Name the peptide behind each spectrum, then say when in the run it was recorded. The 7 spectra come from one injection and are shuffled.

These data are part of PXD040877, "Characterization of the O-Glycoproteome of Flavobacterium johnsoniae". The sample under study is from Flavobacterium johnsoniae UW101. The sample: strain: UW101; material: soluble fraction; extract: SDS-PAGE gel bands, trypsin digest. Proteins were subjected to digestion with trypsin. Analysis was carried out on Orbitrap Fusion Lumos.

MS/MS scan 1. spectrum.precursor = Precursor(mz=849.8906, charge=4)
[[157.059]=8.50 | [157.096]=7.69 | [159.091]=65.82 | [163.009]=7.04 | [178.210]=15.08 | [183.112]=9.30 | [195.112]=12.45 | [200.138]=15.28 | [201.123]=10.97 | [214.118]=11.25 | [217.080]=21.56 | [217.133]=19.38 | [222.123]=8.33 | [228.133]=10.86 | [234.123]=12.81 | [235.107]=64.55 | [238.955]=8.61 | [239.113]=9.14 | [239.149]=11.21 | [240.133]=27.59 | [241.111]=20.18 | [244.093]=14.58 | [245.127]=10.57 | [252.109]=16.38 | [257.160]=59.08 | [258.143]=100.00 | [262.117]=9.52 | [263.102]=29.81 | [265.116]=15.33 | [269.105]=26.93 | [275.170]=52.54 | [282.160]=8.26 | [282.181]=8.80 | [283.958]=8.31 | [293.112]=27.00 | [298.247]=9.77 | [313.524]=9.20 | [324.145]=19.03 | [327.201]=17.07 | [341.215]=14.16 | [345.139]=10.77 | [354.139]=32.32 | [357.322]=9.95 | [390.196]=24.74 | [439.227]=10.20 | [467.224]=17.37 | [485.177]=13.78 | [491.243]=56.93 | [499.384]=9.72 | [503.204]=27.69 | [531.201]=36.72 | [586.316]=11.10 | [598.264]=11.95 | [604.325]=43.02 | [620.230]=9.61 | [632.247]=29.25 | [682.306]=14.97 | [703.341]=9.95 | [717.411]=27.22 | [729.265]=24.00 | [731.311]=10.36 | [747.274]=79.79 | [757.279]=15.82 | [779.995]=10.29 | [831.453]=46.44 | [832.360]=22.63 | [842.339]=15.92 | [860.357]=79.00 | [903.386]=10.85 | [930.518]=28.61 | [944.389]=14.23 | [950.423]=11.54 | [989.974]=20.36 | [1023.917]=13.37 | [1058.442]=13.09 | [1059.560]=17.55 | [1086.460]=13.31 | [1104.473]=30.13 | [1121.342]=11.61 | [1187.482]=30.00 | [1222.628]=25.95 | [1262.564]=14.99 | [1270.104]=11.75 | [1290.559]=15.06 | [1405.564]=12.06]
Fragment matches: 275.170: y(2) +QK, 390.196: y(3) +D, 491.243: y(4) +T, 604.325: y(5) +L, 717.411: y(6) +L, 831.453: y(7) +N, 930.518: y(8) +V, 1059.560: y(9) +E, 1222.628: y(10) +Y, 263.102: b(2) +DF, 531.201: b(4) +MH, 632.247: b(5) +T, 747.274: b(6) +D, 860.357: b(7) +I, 1104.473: b(9) +PF, 1290.559: b(10) +W, 1023.917: b(16)++, 779.995: b(18)+++ +KY, 257.160: y(2)-H2O, 258.143: y(2)-NH3, 586.316: y(5)-H2O, 729.265: b(6)-H2O, 842.339: b(7)-H2O, 1086.460: b(9)-H2O, 235.107: a(2), 503.204: a(4), 832.360: a(7), 1262.564: a(10), 200.138: int NL-CO, 214.118: int VN, 217.080: int TD, 217.133: int PF-CO, 228.133: int NL, 234.123: int NF-CO, 239.113: int HT, 241.111: int MH-CO, 244.093: int NE, 245.127: int PF, 252.109: int HN, 262.117: int NF, 265.116: int YE-CO, 269.105: int MH, 293.112: int YE, 324.145: int WH, 327.201: int VNL, 341.215: int NLL, 345.139: int TDQ, 354.139: int HTD, 467.224: int HTDI, 485.177: int MHTD, 682.306: int PFWHN, 159.091: W immonium
Possible identities:
1) DFMHTDIPFWHNFDNEKYEVNLLTDQK: confident
Recorded at 41.6 min

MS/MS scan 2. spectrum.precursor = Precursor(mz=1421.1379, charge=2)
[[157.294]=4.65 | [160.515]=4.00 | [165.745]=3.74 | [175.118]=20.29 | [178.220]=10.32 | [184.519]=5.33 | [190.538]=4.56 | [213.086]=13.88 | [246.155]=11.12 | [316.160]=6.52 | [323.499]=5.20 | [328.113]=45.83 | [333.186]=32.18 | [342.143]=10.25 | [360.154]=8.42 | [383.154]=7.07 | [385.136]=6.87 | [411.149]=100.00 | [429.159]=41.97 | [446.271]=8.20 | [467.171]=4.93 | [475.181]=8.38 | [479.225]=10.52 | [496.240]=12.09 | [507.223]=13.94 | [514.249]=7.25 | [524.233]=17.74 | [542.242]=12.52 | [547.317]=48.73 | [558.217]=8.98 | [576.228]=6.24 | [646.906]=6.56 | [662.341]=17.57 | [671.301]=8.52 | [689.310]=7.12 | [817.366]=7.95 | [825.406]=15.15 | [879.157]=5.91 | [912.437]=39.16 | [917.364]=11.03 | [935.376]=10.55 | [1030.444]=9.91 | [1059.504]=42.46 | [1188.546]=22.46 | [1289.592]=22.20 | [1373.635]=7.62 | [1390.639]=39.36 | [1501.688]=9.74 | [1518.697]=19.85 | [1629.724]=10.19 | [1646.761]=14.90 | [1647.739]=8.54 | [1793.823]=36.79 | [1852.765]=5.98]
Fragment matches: 175.118: y(1) +R, 246.155: y(2) +A, 333.186: y(3) +S, 446.271: y(4) +L, 547.317: y(5) +T, 662.341: y(6) +D, 825.406: y(7) +Y, 912.437: y(8) +S, 1059.504: y(9) +F, 1188.546: y(10) +E, 1289.592: y(11) +T, 1390.639: y(12) +T, 1518.697: y(13) +Q, 1646.761: y(14) +Q, 1793.823: y(15) +F, 213.086: b(2) +(pyro)-QT, 360.154: b(3) +F, 507.223: b(4) +F, 935.376: b(8), 316.160: y(3)-NH3, 1629.724: y(14)-NH3, 342.143: b(3)-H2O, 917.364: b(8)-H2O, 1030.444: b(9)-H2O, 479.225: a(4), 328.113: int PDD, 429.159: int PDDT, 467.171: int SYDT, 475.181: int FPDD, 542.242: int PDDTI, 689.310: int PDDTIF
Possible identities:
1) (pyro)-QTFFPDDTIFQQTTEFSYDTLSAR: confident
Recorded at 55.3 min

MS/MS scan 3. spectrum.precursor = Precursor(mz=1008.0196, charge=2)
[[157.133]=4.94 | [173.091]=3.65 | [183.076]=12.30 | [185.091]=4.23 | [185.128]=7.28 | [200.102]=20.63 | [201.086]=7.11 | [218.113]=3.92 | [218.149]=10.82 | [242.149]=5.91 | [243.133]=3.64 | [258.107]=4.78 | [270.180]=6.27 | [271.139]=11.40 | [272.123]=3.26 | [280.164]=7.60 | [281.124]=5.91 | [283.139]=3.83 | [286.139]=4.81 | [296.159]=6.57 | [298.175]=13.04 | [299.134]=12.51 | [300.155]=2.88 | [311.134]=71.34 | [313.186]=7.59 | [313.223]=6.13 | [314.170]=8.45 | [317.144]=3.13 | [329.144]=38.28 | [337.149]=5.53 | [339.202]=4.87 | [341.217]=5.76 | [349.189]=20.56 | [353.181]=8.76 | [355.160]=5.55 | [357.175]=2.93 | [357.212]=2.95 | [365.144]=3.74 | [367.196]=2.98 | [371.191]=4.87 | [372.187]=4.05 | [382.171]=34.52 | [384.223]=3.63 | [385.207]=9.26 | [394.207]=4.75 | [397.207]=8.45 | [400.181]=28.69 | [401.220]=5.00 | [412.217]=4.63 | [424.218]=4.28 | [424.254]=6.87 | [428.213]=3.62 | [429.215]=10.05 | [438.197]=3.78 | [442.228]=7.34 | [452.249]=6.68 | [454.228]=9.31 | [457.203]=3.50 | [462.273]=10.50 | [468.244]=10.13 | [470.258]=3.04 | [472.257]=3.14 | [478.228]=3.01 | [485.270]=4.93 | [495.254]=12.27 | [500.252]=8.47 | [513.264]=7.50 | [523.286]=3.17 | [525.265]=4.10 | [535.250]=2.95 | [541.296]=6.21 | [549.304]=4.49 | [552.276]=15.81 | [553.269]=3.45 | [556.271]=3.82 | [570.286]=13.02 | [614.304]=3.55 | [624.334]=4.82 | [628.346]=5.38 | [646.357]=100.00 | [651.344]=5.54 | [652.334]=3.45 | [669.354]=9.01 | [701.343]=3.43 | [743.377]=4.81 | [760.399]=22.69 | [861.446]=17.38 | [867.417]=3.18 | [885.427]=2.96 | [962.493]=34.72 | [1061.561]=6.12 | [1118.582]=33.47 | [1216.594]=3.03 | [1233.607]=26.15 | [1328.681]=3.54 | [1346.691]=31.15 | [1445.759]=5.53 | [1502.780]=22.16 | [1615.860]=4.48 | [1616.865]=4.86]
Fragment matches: 218.149: y(2) +AK, 349.189: y(3) +M, 462.273: y(4) +L, 549.304: y(5) +S, 646.357: y(6) +P, 760.399: y(7) +N, 861.446: y(8) +T, 962.493: y(9) +T, 1061.561: y(10) +V, 1118.582: y(11) +G, 1233.607: y(12) +D, 1346.691: y(13) +L, 1445.759: y(14) +V, 1502.780: y(15) +G, 1615.860: y(16) +L, 201.086: b(2) +EA, 329.144: b(3) +Q, 400.181: b(4) +A, 513.264: b(5) +L, 570.286: b(6) +G, 669.354: b(7) +V, 628.346: y(6)-H2O, 743.377: y(7)-NH3, 1328.681: y(13)-H2O, 183.076: b(2)-H2O, 311.134: b(3)-H2O, 382.171: b(4)-H2O, 495.254: b(5)-H2O, 552.276: b(6)-H2O, 651.344: b(7)-H2O, 652.334: b(7)-NH3, 173.091: a(2), 372.187: a(4), 485.270: a(5), 157.133: int AL-CO, 185.091: int PS, 185.128: int AL, 200.102: int AQ, 242.149: int ALG, 270.180: int LGV, 271.139: int AQA, 272.123: int DGV, 280.164: int PSL-H2O, 281.124: int NPS-H2O, 286.139: int LDG, 298.175: int PSL, 299.134: int NPS, 313.186: int QAL, 317.144: int TTN, 341.217: int ALGV, 384.223: int AQAL, 385.207: int GVLD, 412.217: int NPSL, 429.215: int PSLM, 500.252: int PSLMA, 1616.865: y(16) M+1
Possible identities:
1) EAQALGVLDGVTTNPSLMAK: confident
Recorded at 39.5 min

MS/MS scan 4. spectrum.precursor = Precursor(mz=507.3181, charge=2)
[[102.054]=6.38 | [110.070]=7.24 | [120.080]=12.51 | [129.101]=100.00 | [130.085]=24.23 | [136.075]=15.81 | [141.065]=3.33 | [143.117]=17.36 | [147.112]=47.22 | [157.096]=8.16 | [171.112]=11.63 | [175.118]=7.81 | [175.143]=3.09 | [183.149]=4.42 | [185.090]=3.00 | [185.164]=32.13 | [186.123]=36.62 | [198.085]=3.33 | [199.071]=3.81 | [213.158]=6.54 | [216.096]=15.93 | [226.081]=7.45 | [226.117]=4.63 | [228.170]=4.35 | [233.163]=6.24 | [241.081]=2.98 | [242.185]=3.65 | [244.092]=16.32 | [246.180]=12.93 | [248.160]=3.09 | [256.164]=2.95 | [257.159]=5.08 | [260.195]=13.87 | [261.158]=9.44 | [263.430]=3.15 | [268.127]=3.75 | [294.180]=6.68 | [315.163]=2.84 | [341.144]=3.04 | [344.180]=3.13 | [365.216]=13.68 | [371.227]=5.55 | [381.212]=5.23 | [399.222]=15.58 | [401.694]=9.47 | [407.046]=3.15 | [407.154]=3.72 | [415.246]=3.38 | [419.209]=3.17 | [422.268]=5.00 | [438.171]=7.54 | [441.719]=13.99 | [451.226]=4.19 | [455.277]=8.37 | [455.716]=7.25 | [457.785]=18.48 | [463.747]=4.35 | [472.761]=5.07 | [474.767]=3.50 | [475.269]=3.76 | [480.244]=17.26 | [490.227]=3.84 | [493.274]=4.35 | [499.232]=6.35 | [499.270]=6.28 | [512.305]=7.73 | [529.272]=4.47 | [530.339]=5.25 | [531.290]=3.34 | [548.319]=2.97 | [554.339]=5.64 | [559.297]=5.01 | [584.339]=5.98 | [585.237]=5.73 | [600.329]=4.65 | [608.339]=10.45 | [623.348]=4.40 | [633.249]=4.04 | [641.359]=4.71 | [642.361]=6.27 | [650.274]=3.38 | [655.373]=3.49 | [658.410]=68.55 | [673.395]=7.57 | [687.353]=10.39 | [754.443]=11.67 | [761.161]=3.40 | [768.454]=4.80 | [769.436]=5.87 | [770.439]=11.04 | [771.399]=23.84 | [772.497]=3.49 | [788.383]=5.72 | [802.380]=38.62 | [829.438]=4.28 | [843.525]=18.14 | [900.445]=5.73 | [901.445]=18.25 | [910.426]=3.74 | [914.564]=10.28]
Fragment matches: 147.112: y(1) +K, 260.195: y(2) +I, 658.410: y(6), 843.525: y(8) +GK, 422.268: y(8)++, 914.564: y(9) +A, 457.785: y(9)++, 171.112: b(2) +VA, 641.359: b(7), 754.443: b(8) +I, 129.101: y(1)-H2O, 130.085: y(1)-NH3, 242.185: y(2)-H2O, 623.348: b(7)-H2O, 143.117: a(2), 257.159: int AGK, 399.222: int PSTI, 512.305: int PSTII
Possible identities:
1) VAGKPSTIIK: confident
Probably mixed in: NEYKDAFK [z=2] - 244.092: b(2), 294.180: y(2), 365.216: y(3), 407.154: b(3), 480.244: y(4), 608.339: y(5), 650.274: b(5), 771.399: y(6), 900.445: y(7)
Recorded at 21.2 min

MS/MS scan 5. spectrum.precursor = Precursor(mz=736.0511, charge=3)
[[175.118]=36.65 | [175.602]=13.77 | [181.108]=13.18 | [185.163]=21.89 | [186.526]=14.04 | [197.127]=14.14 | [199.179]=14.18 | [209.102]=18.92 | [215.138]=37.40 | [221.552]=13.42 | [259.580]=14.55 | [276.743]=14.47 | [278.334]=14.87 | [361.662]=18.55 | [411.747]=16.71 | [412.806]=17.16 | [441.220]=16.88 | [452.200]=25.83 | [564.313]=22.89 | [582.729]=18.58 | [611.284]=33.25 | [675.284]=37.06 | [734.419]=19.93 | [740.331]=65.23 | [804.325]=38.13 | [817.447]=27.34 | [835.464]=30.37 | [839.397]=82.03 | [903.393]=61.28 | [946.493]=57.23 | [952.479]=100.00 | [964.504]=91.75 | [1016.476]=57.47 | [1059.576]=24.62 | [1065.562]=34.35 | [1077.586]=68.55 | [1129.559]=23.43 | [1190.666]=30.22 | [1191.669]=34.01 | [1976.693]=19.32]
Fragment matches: 175.118: y(1) +R, 441.220: y(3) +HE, 675.284: y(5) +SM(ox), 804.325: y(6) +E, 903.393: y(7) +V, 452.200: y(7)++, 1016.476: y(8) +L, 1129.559: y(9) +I, 564.313: b(5), 734.419: b(7) +GL, 835.464: b(8) +T, 964.504: b(9) +E, 1077.586: b(10) +L, 1190.666: b(11) +I, 611.284: y(5)-CH4SO, 740.331: y(6)-CH4SO, 839.397: y(7)-CH4SO, 952.479: y(8)-CH4SO, 1065.562: y(9)-CH4SO, 817.447: b(8)-H2O, 946.493: b(9)-H2O, 1059.576: b(10)-H2O, 215.138: a(2), 181.108: int AH-CO, 209.102: int AH, 1191.669: b(11) M+1
Possible identities:
1) EIAHLGLTELILVESM(ox)HER: confident
Recorded at 37.9 min

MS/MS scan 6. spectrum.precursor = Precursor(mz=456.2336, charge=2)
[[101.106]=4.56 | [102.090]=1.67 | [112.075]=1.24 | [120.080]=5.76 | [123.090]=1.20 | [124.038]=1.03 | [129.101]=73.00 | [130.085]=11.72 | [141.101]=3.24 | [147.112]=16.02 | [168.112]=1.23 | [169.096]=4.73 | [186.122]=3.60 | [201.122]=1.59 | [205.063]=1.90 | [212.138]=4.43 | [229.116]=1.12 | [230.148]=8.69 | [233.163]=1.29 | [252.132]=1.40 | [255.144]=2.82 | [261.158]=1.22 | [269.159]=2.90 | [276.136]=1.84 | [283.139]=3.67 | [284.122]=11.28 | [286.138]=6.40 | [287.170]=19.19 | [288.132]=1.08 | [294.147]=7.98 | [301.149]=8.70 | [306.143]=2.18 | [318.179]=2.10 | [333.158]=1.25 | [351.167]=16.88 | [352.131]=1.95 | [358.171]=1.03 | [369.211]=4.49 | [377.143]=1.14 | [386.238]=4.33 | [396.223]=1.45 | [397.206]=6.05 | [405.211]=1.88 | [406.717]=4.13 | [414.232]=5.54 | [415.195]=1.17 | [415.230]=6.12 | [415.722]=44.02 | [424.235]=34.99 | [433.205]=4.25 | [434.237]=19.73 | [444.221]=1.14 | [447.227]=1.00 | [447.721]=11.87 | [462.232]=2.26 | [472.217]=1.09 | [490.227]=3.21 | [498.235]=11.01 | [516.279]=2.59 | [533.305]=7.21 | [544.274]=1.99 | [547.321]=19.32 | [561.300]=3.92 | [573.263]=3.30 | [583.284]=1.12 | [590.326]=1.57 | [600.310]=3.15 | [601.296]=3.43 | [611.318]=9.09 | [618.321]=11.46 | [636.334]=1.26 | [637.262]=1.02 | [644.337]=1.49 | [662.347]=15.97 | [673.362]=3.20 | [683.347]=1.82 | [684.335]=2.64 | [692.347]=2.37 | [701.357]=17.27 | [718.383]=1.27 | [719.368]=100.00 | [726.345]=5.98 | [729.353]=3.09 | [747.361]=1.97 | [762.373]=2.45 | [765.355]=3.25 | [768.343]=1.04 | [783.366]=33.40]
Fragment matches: 147.112: y(1) +K, 294.147: y(2) +M(ox), 351.167: y(3) +G, 498.235: y(4) +F, 611.318: y(5) +L, 726.345: y(6) +D, 783.366: y(7) +G, 186.122: b(2) +KG, 301.149: b(3) +D, 414.232: b(4) +L, 561.300: b(5) +F, 618.321: b(6) +G, 765.355: b(7) +M(ox), 129.101: y(1)-H2O, 130.085: y(1)-NH3, 230.148: y(2)-CH4SO, 276.136: y(2)-H2O, 287.170: y(3)-CH4SO, 333.158: y(3)-H2O, 434.237: y(4)-CH4SO, 547.321: y(5)-CH4SO, 662.347: y(6)-CH4SO, 719.368: y(7)-CH4SO, 168.112: b(2)-H2O, 169.096: b(2)-NH3, 283.139: b(3)-H2O, 284.122: b(3)-NH3, 396.223: b(4)-H2O, 397.206: b(4)-NH3, 544.274: b(5)-NH3, 600.310: b(6)-H2O, 601.296: b(6)-NH3, 701.357: b(7)-CH4SO, 101.106: a(1), 386.238: a(4), 533.305: a(5), 590.326: a(6), 424.235: prec-CH4SO++, 447.227: prec-H2O++, 447.721: prec-NH3++, 286.138: int GDL, 318.179: int LFG, 352.131: int FGM(ox), 433.205: int GDLF, 120.080: F immonium
Possible identities:
1) KGDLFGM(ox)K: confident
Recorded at 21.8 min

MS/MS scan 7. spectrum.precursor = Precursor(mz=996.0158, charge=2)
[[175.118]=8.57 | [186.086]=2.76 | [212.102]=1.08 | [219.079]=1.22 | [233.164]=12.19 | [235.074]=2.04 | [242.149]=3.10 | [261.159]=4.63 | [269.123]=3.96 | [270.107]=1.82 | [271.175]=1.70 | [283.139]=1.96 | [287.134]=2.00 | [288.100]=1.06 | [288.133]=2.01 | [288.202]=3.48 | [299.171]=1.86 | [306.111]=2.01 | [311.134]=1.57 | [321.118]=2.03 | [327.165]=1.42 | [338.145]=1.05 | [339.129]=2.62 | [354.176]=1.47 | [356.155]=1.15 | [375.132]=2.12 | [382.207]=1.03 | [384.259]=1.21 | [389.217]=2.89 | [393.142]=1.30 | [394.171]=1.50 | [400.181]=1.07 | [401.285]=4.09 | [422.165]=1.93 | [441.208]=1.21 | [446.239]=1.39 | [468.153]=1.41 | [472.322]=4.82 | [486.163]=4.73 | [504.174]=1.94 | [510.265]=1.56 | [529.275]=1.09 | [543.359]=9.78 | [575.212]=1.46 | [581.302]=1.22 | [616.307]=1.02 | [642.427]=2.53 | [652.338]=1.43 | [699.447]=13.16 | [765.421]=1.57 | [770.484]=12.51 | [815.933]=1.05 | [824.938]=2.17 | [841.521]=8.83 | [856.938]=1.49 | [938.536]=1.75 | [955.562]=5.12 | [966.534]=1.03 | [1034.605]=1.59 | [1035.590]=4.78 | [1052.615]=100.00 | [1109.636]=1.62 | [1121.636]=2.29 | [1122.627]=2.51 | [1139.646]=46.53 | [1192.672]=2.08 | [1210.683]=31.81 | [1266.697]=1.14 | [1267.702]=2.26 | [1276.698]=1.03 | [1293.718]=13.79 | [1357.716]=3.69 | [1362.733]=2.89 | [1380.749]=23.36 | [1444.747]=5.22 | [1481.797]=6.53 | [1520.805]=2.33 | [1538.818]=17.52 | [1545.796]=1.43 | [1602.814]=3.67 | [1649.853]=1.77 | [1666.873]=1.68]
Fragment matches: 175.118: y(1) +R, 288.202: y(2) +I, 401.285: y(3) +L, 472.322: y(4) +A, 543.359: y(5) +A, 642.427: y(6) +V, 699.447: y(7) +G, 770.484: y(8) +A, 841.521: y(9) +A, 955.562: y(10) +N, 1052.615: y(11) +P, 1139.646: y(12) +S, 1210.683: y(13) +A, 1357.716: y(14) +M(ox), 1444.747: y(15) +S, 1545.796: y(16) +T, 1602.814: y(17) +G, 261.159: b(2) +FL, 389.217: b(3) +Q, 446.239: b(4) +G, 271.175: y(2)-NH3, 384.259: y(3)-NH3, 938.536: y(10)-NH3, 1035.590: y(11)-NH3, 1121.636: y(12)-H2O, 1122.627: y(12)-NH3, 1192.672: y(13)-H2O, 1293.718: y(14)-CH4SO, 1380.749: y(15)-CH4SO, 1481.797: y(16)-CH4SO, 1538.818: y(17)-CH4SO, 1666.873: y(18)-CH4SO, 856.938: y(18)-H2O++, 529.275: b(5)-H2O, 616.307: b(6)-H2O, 233.164: a(2), 186.086: int QG, 212.102: int PN, 219.079: int M(ox)A, 235.074: int SM(ox), 242.149: int LQ, 269.123: int QGT-H2O, 283.139: int PNA, 287.134: int QGT, 288.100: int SM(ox)A-H2O, 299.171: int LQG, 306.111: int SM(ox)A, 354.176: int PNAA, 393.142: int GTSM(ox), 510.265: int PNAAGV
Possible identities:
1) FLQGTSM(ox)ASPNAAGVAALIR: confident
Recorded at 37.2 min